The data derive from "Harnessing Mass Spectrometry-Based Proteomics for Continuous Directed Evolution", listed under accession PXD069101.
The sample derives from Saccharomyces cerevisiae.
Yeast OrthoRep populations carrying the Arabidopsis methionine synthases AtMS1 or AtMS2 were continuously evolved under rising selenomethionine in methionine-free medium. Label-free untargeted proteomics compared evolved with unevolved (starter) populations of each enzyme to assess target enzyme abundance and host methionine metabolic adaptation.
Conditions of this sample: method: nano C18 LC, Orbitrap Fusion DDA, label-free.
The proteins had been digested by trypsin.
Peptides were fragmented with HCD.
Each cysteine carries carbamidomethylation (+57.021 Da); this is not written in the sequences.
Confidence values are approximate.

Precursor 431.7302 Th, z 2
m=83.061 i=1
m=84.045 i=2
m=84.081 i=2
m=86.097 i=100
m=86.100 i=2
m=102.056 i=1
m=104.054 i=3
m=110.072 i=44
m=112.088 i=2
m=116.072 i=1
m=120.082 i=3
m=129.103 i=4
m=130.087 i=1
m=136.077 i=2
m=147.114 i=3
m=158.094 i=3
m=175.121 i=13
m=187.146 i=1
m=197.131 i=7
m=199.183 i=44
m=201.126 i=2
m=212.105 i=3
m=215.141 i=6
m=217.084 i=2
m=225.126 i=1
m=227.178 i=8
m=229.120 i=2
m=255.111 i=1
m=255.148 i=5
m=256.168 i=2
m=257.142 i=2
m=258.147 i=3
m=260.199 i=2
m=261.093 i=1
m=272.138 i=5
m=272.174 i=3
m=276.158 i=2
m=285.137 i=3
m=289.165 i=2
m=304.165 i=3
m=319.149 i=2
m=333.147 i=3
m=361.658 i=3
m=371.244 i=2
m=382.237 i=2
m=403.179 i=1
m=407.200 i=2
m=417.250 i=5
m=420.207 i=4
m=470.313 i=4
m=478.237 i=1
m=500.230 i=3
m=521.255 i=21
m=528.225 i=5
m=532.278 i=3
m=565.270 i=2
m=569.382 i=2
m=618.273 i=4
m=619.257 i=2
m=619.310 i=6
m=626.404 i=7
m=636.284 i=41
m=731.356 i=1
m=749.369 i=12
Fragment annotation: 175.121 = y1+, 289.165 = y2+, 420.207 = y3+, 521.255 = y4+, 636.284 = y5+, 749.369 = y6+, 227.178 = b2+, 158.094 = y1-NH3+, 272.138 = y2-NH3+, 403.179 = y3-NH3+, 618.273 = y5-H2O+, 619.257 = y5-NH3+, 731.356 = y6-H2O+, 199.183 = a2+, 201.126 = int(LD-CO), 217.084 = int(DT), 229.120 = int(LD), 86.097 = imm. L/I, 104.054 = imm. M, 112.088 = imm. R-NH3
Proposed peptides: {"LLDTMNR": "99%"}
PTMs: none; Monoisotopic mass: 861.4378 Da; Precursor error: +9.3 ppm; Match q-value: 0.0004; Species: Saccharomyces cerevisiae